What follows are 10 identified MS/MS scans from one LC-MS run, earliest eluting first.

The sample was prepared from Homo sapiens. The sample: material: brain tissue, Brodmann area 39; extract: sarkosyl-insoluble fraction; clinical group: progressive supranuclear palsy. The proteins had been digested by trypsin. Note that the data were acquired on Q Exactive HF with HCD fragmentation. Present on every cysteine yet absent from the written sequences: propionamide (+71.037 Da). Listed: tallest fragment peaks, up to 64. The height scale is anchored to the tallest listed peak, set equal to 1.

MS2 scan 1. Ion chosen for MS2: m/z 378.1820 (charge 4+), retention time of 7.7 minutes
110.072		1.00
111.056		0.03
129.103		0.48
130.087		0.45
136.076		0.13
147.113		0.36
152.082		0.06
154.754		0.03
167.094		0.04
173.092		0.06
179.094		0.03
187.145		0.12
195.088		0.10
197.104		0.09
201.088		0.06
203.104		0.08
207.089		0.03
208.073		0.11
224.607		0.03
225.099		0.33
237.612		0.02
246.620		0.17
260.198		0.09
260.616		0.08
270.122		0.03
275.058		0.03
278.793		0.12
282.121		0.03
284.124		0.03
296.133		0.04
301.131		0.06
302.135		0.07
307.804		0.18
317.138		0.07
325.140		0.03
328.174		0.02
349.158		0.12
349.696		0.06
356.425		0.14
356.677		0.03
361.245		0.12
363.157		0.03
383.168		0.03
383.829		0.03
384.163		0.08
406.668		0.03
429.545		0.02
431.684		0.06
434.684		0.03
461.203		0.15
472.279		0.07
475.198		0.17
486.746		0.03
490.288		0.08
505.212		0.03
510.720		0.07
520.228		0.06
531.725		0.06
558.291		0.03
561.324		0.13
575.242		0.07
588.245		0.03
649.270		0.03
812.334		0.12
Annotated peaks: 110.07 -> immonium H, 129.10 -> y1-H2O+, 130.09 -> y1-NH3+, 136.08 -> immonium Y, 147.11 -> y1+, 167.09 -> internal HG-CO, 173.09 -> internal AE-CO, 195.09 -> internal HG, 197.10 -> a2+, 201.09 -> internal AE, 207.09 -> b2-H2O+, 225.10 -> b2+, 260.20 -> y2+, 260.62 -> b5++, 282.12 -> b3+, 284.12 -> internal AET-H2O, 296.13 -> internal HGT, 301.13 -> internal YH, 302.14 -> internal AET, 317.14 -> b8+++, 325.14 -> b6++, 349.70 -> y6++, 356.43 -> y12++++, 356.68 -> y12++++ isotope, 361.25 -> y3+, 383.17 -> b4+, 383.83 -> b10+++, 406.67 -> b7++, 472.28 -> y4-H2O+, 475.20 -> b8++, 486.75 -> y8-H2O++, 490.29 -> y4+, 510.72 -> b9++, 520.23 -> b5+, 561.32 -> y5+, 575.24 -> b10++, 649.27 -> b6+, 812.33 -> b7+
Candidates:
  SHGTHEYHAETIK - 99%
Modified residues: none
Formula: C65H96N20O22
Precursor error: -1.3 ppm
Intensity explained: 74%
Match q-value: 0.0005
From protein: Pyruvate kinase PKM (PKM, P14618)
Taxon: Homo sapiens

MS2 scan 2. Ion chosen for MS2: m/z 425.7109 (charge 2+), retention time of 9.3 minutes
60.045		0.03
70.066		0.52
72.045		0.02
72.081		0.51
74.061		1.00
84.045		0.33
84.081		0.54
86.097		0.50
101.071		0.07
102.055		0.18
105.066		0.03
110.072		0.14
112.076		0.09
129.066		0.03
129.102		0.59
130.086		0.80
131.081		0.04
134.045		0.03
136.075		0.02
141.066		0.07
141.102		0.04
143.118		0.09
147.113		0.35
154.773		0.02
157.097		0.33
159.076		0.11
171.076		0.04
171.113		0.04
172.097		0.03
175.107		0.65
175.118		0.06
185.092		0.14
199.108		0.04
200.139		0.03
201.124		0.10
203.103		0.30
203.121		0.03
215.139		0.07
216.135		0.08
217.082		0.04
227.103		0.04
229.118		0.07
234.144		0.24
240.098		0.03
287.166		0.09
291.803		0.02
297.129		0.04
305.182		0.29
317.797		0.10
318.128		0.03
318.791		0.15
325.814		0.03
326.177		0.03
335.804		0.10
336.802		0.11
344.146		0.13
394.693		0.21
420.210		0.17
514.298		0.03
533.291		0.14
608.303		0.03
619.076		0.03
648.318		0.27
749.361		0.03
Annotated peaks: 60.05 -> immonium S, 74.06 -> a1+, 84.08 -> immonium K-NH3, 86.10 -> immonium L/I, 129.10 -> y1-H2O+, 130.09 -> y1-NH3+, 131.08 -> internal AS-CO, 141.07 -> internal AS-H2O, 147.11 -> y1+, 159.08 -> internal AS, 175.11 -> a2+, 185.09 -> b2-H2O+, 201.12 -> internal DL-CO, 203.10 -> b2+, 216.14 -> y2-H2O+, 217.08 -> internal TD, 229.12 -> internal DL, 234.14 -> y2+, 287.17 -> y3-H2O+, 305.18 -> y3+, 318.13 -> b3+, 344.15 -> internal DLD, 420.21 -> y4+, 533.29 -> y5+, 648.32 -> y6+, 749.36 -> y7+
Candidates:
  TTDLDASK - 99%
Modified residues: none
Formula: C34H59N9O16
Precursor error: -0.9 ppm
Intensity explained: 65%
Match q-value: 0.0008

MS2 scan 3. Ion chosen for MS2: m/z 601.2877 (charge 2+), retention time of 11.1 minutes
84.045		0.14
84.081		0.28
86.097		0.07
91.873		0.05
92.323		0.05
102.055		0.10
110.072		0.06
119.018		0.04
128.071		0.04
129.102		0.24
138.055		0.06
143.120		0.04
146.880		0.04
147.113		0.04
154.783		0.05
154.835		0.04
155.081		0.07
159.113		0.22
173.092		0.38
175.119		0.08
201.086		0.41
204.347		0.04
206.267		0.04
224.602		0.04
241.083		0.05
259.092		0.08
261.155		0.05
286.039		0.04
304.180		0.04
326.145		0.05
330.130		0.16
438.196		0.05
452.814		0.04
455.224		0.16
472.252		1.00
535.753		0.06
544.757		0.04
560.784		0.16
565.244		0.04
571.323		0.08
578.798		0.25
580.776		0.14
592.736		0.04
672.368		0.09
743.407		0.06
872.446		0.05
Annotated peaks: 84.05 -> immonium E-H2O, 84.08 -> immonium K-NH3, 102.06 -> immonium E, 129.10 -> y1-H2O+, 147.11 -> y1+, 173.09 -> a2+, 201.09 -> b2+, 241.08 -> internal EE-H2O, 259.09 -> internal EE, 261.16 -> y2+, 326.15 -> internal PNN, 330.13 -> b3+, 455.22 -> y4-NH3+, 472.25 -> y4+, 571.32 -> y5+, 672.37 -> y6+, 743.41 -> y7+, 872.45 -> y8+
Candidates:
  AEEEATVPNNK - 99%
Modified residues: none
Formula: C49H80N14O21
Precursor error: -1.2 ppm
Intensity explained: 64%
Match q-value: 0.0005
From protein: L-lactate dehydrogenase B chain (LDHB, P07195)
Taxon: Homo sapiens

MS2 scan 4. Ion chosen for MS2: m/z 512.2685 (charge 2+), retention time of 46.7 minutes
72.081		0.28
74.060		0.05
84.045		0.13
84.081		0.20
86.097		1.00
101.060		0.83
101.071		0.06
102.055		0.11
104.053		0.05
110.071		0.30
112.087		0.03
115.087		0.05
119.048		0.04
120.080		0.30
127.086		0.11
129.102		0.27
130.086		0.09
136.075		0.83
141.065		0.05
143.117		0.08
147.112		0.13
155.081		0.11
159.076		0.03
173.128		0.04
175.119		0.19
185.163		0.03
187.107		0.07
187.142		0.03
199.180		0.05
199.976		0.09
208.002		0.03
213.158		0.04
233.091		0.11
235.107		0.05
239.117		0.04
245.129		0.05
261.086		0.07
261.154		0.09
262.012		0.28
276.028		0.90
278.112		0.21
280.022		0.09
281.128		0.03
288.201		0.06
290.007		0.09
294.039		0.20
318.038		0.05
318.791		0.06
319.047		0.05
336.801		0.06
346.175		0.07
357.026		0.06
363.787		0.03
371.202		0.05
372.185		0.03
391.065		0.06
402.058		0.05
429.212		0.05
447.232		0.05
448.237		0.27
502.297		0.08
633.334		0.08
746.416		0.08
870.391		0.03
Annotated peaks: 84.05 -> immonium Q-NH3, 84.08 -> immonium K-NH3, 86.10 -> immonium L/I, 101.07 -> immonium Q, 104.05 -> immonium M, 129.10 -> y1-H2O+, 130.09 -> y1-NH3+, 136.08 -> immonium Y, 147.11 -> y1+, 261.09 -> b2-NH3+, 261.15 -> y2+, 278.11 -> b2+, 371.20 -> y3-H2O+, 372.19 -> y3-NH3+, 502.30 -> y4+, 633.33 -> y5+, 746.42 -> y6+
Candidates:
  YNLMIQNK - 85%
  other - 15%
Modified residues: none
Formula: C45H74N12O13S
Precursor error: +0.5 ppm
Intensity explained: 38%
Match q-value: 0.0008
From protein: Succinate-semialdehyde dehydrogenase, mitochondrial (ALDH5A1, P51649)
Taxon: Homo sapiens

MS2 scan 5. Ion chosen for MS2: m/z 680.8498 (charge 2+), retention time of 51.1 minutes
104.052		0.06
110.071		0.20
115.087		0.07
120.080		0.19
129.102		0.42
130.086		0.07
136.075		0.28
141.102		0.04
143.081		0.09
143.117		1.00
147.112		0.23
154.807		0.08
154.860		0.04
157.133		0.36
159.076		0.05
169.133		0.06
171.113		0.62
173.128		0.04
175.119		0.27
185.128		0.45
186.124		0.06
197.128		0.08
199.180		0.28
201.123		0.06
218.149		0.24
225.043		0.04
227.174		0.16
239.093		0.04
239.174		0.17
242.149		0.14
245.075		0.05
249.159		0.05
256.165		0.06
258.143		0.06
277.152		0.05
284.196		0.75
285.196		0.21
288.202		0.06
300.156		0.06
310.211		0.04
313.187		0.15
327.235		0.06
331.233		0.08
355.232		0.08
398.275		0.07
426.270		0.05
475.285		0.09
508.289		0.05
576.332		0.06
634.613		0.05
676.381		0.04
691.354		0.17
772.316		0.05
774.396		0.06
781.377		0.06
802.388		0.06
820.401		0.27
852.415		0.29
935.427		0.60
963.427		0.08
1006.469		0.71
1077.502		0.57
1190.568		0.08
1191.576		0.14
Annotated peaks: 115.09 -> internal AA-CO, 129.10 -> y1-H2O+, 130.09 -> y1-NH3+, 143.08 -> internal AA, 143.12 -> a2+, 147.11 -> y1+, 157.13 -> internal LA-CO, 159.08 -> internal TG, 171.11 -> b2+, 185.13 -> internal LA, 199.18 -> internal IL-CO, 201.12 -> y2-NH3+, 218.15 -> y2+, 227.17 -> internal IL, 245.08 -> internal DE, 256.17 -> internal LAA, 258.14 -> internal GSI, 284.20 -> b3+, 327.24 -> a4+, 331.23 -> y3+, 355.23 -> b4+, 398.28 -> a5+, 426.27 -> b5+, 475.29 -> y5+, 576.33 -> y6+, 691.35 -> y7+, 802.39 -> y8-H2O+, 820.40 -> y8+, 935.43 -> y9+, 1006.47 -> y10+, 1077.50 -> y11+
Candidates:
  GILAADES[Formyl]TGSIAK - 85%
  other - 15%
Modified residues: formylation on S8
Formula: C57H97N15O23
Precursor error: -2.3 ppm
Intensity explained: 70%
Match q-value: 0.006
From protein: Fructose-bisphosphate aldolase A (ALDOA, P04075)
Taxon: Homo sapiens

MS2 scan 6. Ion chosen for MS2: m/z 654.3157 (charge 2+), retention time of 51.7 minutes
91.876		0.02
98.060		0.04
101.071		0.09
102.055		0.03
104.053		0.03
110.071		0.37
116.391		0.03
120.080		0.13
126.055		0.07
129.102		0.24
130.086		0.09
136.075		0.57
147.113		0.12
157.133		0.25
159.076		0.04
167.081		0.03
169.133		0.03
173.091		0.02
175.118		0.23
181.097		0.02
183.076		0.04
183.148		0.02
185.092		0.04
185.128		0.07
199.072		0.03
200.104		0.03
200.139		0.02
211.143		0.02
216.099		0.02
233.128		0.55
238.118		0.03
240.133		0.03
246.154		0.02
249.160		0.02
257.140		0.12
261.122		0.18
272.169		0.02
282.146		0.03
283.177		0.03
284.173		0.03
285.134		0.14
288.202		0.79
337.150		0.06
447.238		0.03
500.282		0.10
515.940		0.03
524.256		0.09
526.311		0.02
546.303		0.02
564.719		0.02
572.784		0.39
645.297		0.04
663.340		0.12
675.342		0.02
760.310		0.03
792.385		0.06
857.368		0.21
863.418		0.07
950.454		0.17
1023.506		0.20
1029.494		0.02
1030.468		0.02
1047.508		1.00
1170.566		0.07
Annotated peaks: 102.06 -> immonium E, 136.08 -> immonium Y, 159.08 -> internal SA, 167.08 -> internal PS-H2O, 175.12 -> y1+, 185.09 -> internal PS, 233.13 -> a2+, 261.12 -> b2+, 282.15 -> internal PPS, 288.20 -> y2+, 500.28 -> y4+, 524.26 -> y9++, 572.78 -> y10++, 663.34 -> y5+, 792.39 -> y6+, 863.42 -> y7+, 950.45 -> y8+, 1029.49 -> y9-H2O+, 1047.51 -> y9+
Candidates:
  YPPSAEYPDLR - 99%
Modified residues: none
Formula: C60H86N14O19
Precursor error: -1.9 ppm
Intensity explained: 60%
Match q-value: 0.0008
From protein: Creatine kinase U-type, mitochondrial (CKMT1A, P12532)
Taxon: Homo sapiens

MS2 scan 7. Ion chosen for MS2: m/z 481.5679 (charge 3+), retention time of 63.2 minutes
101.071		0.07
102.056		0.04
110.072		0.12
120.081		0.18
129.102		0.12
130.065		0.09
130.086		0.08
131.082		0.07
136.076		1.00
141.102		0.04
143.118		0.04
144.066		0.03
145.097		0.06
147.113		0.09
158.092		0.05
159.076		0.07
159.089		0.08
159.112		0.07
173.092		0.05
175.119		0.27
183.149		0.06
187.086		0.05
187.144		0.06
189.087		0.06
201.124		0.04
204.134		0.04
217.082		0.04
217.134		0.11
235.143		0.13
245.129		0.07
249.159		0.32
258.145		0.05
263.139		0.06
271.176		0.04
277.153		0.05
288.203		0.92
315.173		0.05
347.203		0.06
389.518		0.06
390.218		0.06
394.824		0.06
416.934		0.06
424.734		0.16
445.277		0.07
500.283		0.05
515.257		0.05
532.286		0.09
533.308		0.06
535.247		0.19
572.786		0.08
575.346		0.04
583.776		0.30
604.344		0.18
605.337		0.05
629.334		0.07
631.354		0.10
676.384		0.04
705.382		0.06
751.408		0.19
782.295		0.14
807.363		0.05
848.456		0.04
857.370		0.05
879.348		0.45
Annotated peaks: 131.08 -> internal SA-CO, 136.08 -> immonium Y, 158.09 -> y1-NH3+, 159.08 -> internal SA, 175.12 -> y1+, 249.16 -> a2+, 271.18 -> y2-NH3+, 277.15 -> b2+, 288.20 -> y2+, 389.52 -> y10+++, 500.28 -> y4+, 535.25 -> y9++, 583.78 -> y10++, 629.33 -> b6+
Candidates:
  LYPPSAEYPDLR with a sodium ion in place of a proton (+21.982 Da) (unlocalised) - 90%
From protein: Creatine kinase U-type, mitochondrial (CKMT1A, P12532)
Taxon: Homo sapiens

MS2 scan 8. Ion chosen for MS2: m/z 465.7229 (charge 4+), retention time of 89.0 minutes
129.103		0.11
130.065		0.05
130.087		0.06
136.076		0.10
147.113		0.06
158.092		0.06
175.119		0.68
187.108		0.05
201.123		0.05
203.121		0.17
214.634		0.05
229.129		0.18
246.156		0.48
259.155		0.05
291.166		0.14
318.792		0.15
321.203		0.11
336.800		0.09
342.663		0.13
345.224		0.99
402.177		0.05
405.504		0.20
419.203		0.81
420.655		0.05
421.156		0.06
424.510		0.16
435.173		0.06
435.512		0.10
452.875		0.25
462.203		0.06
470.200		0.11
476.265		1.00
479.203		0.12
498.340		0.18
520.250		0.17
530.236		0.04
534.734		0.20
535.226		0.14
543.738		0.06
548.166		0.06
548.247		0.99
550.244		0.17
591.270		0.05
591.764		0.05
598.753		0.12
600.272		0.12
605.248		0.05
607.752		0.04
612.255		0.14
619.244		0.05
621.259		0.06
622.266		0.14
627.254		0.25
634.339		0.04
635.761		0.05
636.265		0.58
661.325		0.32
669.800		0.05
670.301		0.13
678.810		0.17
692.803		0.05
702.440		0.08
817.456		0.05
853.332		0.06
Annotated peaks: 158.09 -> y1-NH3+, 175.12 -> y1+, 229.13 -> y2-NH3+, 246.16 -> y2+, 345.22 -> y3+, 402.18 -> b3-NH3+, 419.20 -> b3+, 462.20 -> b7-H2O++, 476.27 -> y4+, 520.25 -> a4+, 530.24 -> b4-H2O+, 534.73 -> y10-H2O++, 535.23 -> y10-NH3++, 543.74 -> y10++, 548.25 -> b4+, 550.24 -> b9++, 591.27 -> y11-H2O++, 591.76 -> y11-NH3++, 598.75 -> b10-H2O++, 600.27 -> y11++, 607.75 -> b10++, 627.25 -> b11-H2O++, 636.27 -> b11++, 661.33 -> b5+, 692.80 -> b12++
Candidates:
  RFDEILEASDGIMVAR + a potassium ion in place of a proton (+37.956 Da) (site open) - 90%
From protein: Pyruvate kinase PKM (PKM, P14618)
Taxon: Homo sapiens

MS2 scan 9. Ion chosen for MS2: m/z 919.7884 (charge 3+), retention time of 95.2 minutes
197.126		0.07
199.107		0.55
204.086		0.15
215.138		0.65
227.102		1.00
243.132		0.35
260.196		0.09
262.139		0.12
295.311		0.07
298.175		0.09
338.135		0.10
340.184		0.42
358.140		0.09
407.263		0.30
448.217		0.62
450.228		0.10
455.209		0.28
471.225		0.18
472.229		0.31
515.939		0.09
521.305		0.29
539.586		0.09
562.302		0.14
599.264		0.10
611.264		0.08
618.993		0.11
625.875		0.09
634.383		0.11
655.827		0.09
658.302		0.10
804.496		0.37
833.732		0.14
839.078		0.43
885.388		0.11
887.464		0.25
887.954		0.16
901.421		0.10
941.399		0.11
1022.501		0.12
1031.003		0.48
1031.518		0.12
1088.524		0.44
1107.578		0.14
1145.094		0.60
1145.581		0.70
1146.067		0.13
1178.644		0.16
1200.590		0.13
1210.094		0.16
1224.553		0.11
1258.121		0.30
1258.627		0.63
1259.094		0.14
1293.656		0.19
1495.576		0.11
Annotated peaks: 215.14 -> a2+, 243.13 -> b2+, 260.20 -> y2+, 340.18 -> b3+, 407.26 -> y3+, 455.21 -> internal PELD, 521.31 -> y4+, 599.26 -> internal PELDGS, 634.38 -> y5+, 804.50 -> y7+, 839.08 -> y24+++, 1022.50 -> y20-NH3++, 1031.00 -> y20++, 1088.52 -> y21++, 1178.64 -> y11+, 1200.59 -> y23-H2O++, 1258.12 -> y24++, 1258.63 -> y24++ isotope, 1293.66 -> y12+
Candidates:
  IEPELDGSAQVTSHDASTN[Deamidated]GLINFIK - 85%
  other - 15%
Modified residues: deamidation on N19
Formula: C119H189N31O44
Precursor error: -2.6 ppm
Intensity explained: 44%
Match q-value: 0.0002
From protein: Glucose-6-phosphate isomerase (GPI, P06744)
Taxon: Homo sapiens

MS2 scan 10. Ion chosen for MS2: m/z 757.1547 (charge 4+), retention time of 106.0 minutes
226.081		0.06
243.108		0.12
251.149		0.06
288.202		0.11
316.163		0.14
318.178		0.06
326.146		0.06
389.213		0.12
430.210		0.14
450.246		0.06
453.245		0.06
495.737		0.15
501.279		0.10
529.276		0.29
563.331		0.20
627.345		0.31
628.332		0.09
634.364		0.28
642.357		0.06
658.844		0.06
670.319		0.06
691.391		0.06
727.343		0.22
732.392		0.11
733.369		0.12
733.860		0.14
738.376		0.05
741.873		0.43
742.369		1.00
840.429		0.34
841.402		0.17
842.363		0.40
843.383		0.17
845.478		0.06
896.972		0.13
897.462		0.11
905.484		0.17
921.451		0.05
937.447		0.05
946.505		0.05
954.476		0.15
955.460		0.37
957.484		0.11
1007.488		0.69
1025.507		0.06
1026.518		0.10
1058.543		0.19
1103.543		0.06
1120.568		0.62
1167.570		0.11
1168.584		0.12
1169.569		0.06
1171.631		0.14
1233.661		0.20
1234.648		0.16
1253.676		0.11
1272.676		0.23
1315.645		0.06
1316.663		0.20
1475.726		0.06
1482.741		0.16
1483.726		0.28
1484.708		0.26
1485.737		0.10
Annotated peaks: 243.11 -> internal AGN, 251.15 -> b2+, 316.16 -> internal PAF, 318.18 -> y3+, 389.21 -> y4+, 430.21 -> internal PAFN, 450.25 -> b4+, 495.74 -> b10-NH3++, 529.28 -> internal PAFNV, 563.33 -> b5+, 634.36 -> b6+, 642.36 -> internal PAFNVI, 670.32 -> y7+, 691.39 -> b7+, 727.34 -> y8+, 733.37 -> y15-H2O++, 733.86 -> y15-NH3++, 742.37 -> y15++, 840.43 -> y17++, 842.36 -> y9+, 896.97 -> y18++, 937.45 -> y10-H2O+, 955.46 -> y10+, 1007.49 -> b10+, 1103.54 -> b11-NH3+, 1120.57 -> b11+, 1168.58 -> y12+, 1233.66 -> b12+, 1315.65 -> y13+, 1483.73 -> y15+
Candidates:
  HIAQLAGNSDLILPVPAFNVIN[Deamidated]GGSHAGNK - 90%
  HIAQLAGNSDLILPVPAFN[Deamidated]VINGGSHAGNK - 5%
These differ only in where the modification sits.
Modified residues: deamidation on N22
Formula: C134H213N39O41
Precursor error: +3.8 ppm
Intensity explained: 60%
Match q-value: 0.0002
From protein: Gamma-enolase (ENO2, P09104)
Taxon: Homo sapiens